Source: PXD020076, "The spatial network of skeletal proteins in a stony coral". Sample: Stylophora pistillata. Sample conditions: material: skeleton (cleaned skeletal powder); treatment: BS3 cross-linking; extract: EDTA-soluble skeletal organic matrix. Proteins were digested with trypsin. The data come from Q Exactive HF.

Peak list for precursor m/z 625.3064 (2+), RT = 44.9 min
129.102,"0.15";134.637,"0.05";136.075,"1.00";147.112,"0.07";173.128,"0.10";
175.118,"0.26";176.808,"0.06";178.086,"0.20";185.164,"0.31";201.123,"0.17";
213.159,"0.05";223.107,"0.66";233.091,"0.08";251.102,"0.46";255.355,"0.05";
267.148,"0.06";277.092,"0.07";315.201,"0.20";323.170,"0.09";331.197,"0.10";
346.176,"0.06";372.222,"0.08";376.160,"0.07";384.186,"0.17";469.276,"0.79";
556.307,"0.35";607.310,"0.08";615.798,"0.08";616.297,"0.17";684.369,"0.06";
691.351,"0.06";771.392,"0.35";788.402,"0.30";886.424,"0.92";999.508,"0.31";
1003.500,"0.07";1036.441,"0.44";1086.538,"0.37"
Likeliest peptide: YSIDSQSPGPAK
Confidence: secure, 99%
Other contenders: n/a
Modified residues: none; Elemental formula: C54H84N14O20; Precursor error: -0.3 ppm; Share of listed intensity explained: 71%; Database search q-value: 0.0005; Neutral mass: 1248.598 Da; Order not fixed by the main ion series: P10-A11
Peak labels: y_1 (147.112) | y_3 (315.201) | y_4 (372.222) | y_5 (469.276) | y_6 (556.307) | y_7 (684.369) | y_8 (771.392) | y_9 (886.424) | y_10 (999.508) | y_11 (1086.538) | b_2 (251.102) | y_1-H2O (129.102) | y_2-NH3 (201.123) | b_2-H2O (233.091) | b_3-H2O (346.176) | a_2 (223.107) | p-H2O²⁺ (616.297) | internal-PGPA (323.170) | imm(Y) (136.075)